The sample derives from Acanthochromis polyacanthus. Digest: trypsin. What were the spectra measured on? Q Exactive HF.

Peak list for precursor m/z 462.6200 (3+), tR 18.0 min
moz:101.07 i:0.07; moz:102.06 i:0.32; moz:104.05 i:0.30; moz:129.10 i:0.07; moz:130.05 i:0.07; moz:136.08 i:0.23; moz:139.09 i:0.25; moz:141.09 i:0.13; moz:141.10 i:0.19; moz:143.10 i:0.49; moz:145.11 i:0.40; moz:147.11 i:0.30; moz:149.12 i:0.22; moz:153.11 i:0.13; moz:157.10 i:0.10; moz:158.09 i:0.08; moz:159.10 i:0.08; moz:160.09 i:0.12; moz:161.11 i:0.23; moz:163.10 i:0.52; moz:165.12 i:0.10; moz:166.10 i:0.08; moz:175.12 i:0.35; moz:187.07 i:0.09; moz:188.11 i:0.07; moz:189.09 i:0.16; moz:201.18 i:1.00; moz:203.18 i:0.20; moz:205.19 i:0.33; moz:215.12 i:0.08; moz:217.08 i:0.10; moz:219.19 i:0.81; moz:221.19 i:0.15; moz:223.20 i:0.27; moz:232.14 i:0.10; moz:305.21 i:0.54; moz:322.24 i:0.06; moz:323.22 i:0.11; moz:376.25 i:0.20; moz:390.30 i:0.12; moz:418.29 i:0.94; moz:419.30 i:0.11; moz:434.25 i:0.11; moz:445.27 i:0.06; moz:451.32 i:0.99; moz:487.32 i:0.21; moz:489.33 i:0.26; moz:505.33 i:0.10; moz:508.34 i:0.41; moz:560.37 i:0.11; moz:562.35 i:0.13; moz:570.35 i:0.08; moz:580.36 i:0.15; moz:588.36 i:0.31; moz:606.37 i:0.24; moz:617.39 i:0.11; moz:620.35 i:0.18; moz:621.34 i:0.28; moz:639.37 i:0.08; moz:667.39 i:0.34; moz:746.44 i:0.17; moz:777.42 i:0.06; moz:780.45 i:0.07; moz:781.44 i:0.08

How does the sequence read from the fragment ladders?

Neutral mass 1384.838 Da (precursor m/z 462.6200, 3+).

y ladder as read from the C-terminus, with water plus a proton (19.018) as the base:
y1 451.32: +432.30 = K(+304.21)
y2 580.36: +129.04 = E
y3 667.39: +87.03 = S
MH+ exceeds the last y ion by 718.46, corresponding to a gap that this step does not resolve

The b ions, taken from the N-terminus, build up from a proton (1.007):
b1 418.29: +417.28 = L/I with the terminal +304.21
b2 505.33: +87.04 = S
b3 606.37: +101.04 = T

Given the precursor mass, the b ion at 606.37 and the y ion at 667.39 break bonds that are 113.09 apart: L/I

The sequence assigned to this spectrum is (+304.21)-ISTISEK(+304.21), and its computed mass is 1384.839 Da. The steps do not tell L from I, so the letters chosen there are not shown by the ladders.

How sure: 95%
Peak assignments: 451.32: y1, 580.36: y2, 667.39: y3, 418.29: b1, 505.33: b2, 606.37: b3, 562.35: y2-H2O, 487.32: b2-H2O, 588.36: b3-H2O, 390.30: a1, 102.06: imm. E, 305.21: cleaved tag